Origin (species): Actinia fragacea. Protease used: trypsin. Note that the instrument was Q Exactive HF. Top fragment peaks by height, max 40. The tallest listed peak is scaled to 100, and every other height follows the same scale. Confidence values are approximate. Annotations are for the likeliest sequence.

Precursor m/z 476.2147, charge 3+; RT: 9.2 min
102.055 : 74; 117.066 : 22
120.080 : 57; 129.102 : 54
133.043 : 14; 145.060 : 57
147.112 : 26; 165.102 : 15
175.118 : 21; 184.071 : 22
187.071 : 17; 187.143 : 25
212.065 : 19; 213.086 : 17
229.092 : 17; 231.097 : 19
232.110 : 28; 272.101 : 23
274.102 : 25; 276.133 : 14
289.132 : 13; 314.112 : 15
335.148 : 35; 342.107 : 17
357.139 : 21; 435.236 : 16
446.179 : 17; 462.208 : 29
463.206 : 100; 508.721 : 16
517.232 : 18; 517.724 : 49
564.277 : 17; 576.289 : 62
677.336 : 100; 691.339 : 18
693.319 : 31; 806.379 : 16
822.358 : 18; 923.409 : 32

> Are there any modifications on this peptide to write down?
Yes. Modification(s): carbamidomethylation on C9.

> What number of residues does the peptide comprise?
Number of residues: 11.

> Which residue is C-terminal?
K, lysine.

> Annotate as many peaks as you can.
102.055	imm E
120.080	imm F
129.102	y1-H2O
517.724	y8-NH3++
923.409	y7
693.319	y5
462.208	y7++
147.112	y1
212.065	b2-NH3
822.358	y6
517.232	y8-H2O++
229.092	b2
564.277	y4
435.236	y3
133.043	imm C(cam)

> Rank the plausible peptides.
NNFQTEEEC(cam)KK (confidence 0.99)

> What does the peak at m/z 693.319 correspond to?
The peak at m/z 693.319 belongs to y5, i.e. the last 5 residues (EECKK), charge 1+.